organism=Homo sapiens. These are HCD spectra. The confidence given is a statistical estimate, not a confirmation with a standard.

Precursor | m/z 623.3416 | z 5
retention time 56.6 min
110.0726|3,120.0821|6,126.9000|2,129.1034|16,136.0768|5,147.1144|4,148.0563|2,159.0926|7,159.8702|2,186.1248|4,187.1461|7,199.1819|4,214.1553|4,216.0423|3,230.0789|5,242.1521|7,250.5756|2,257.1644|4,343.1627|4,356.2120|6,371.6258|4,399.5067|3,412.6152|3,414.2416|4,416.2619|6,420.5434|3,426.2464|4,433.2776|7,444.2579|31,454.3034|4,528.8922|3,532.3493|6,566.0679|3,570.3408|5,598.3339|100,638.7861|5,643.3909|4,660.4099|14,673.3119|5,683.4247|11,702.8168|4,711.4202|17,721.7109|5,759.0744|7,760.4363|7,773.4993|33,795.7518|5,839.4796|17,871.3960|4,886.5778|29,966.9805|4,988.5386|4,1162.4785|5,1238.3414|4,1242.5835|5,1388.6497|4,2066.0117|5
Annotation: 598.3339 is b6 | 773.4993 is y7 | 444.2579 is b4 | 886.5778 is y8 | 839.4796 is b8 | 711.4202 is b7 | 129.1034 is y1-H2O | 660.4099 is y6 | 683.4247 is a7 | 159.0926 is Imm-W | 433.2776 is y4 | 242.1521 is int. LQ | 416.2619 is a4 | 356.2120 is b7^2+ | 532.3493 is y5 | 136.0768 is Imm-Y | 230.0789 is int. DN | 570.3408 is a6 | 426.2464 is b4-H2O | 643.3909 is y6-NH3 | 147.1144 is y1 | 214.1553 is int. LQ-CO | 186.1248 is int. GK | 343.1627 is int. DNL | 454.3034 is int. NLLI | 110.0726 is Imm-H
Top candidate: RISSPGLQLWTHYDVMDNLLIQVTGKK [fairly high]
Modifications: none
Chemical formula: C140H226N38O40S
Calculated mass: 3111.6539 Da
Share of listed intensity explained: 74%
Backbone bonds with an ion: 10 of 26
Source protein: tRNA wybutosine-synthesizing protein 5 (TYW5, A2RUC4)
Protein's organism: Homo sapiens
Neutral mass: 3111.672 Da